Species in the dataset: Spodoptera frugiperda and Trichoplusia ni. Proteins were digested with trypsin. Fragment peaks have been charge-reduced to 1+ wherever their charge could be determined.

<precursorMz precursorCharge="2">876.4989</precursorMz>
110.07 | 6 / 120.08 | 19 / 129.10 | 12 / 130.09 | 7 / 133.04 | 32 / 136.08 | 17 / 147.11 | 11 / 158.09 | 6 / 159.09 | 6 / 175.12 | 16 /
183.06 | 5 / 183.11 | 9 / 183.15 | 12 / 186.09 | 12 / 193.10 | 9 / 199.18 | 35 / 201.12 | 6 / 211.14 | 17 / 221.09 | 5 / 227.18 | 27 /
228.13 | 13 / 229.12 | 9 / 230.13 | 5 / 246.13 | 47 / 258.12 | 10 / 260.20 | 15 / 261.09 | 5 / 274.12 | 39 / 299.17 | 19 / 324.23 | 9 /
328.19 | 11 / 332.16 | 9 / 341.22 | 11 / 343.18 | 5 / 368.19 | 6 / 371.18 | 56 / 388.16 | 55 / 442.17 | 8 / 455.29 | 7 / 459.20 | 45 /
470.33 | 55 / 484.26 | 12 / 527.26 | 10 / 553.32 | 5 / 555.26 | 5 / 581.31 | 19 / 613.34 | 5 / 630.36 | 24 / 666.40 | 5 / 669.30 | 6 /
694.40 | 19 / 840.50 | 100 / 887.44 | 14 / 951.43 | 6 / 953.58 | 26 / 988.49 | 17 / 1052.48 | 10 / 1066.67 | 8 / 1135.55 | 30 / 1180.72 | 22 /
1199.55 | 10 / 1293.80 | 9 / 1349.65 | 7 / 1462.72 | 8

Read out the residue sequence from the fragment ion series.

The neutral mass calculated from the precursor m/z 876.4989 and charge 2+ is 1750.983 Da.

y series, C-terminal end first, starting from the mass of water plus a proton (19.018):
y1 147.11: +128.09 = K
y2 260.20: +113.09 = L/I
y4 470.33: +210.13 = a gap, perhaps L/I + P
y5 630.36: +160.03 = C(+57.02)
y7 840.50: +210.14 = a gap, perhaps L/I + P
y8 953.58: +113.08 = L/I
y9 1066.67: +113.09 = L/I
y10 1180.72: +114.05 = N
y11 1293.80: +113.08 = L/I
Gap from the last y ion to MH+: 458.19 = a gap (residues unknown)

b ladder from the N-terminus, baseline proton = 1.007:
b2 274.12: +273.11 = a gap, perhaps C(+57.02) + L/I, or S + W
b3 388.16: +114.04 = N
b4 459.20: +71.04 = A

What the steps support is <273.11>NALNLL<210.14>C(cam)<210.13>LK; they leave the rest open. Each L may be isoleucine.

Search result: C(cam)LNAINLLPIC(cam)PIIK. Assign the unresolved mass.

273.11 = C(cam)L (calculated 273.115)
210.14 = PI (calculated 210.137)
210.13 = PI (calculated 210.137)
Whole peptide: calculated 1750.984 Da, measured 1750.983.

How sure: very strong, 99%
Peak labels:
m/z 129.10: y1-H2O
m/z 130.09: y1-NH3
m/z 133.04: a1
m/z 147.11: y1
m/z 158.09: NA-CO internal
m/z 183.15: LP-CO internal
m/z 186.09: NA internal
m/z 199.18: LL-CO internal
m/z 211.14: LP internal
m/z 227.18: LL internal
m/z 228.13: LN internal
m/z 246.13: a2
m/z 260.20: y2
m/z 274.12: b2
m/z 299.17: LNA internal
m/z 324.23: LLP internal
m/z 341.22: INL internal
m/z 371.18: PIC(cam) internal
m/z 388.16: b3
m/z 442.17: b4-NH3
m/z 459.20: b4
m/z 470.33: y4
m/z 484.26: LPIC(cam) internal
m/z 555.26: b5-NH3
m/z 581.31: PIC(cam)PI internal
m/z 613.34: y5-NH3
m/z 630.36: y5
m/z 669.30: b6-NH3
m/z 694.40: PIC(cam)PII internal
m/z 840.50: y7
m/z 953.58: y8
m/z 1066.67: y9
m/z 1180.72: y10
m/z 1293.80: y11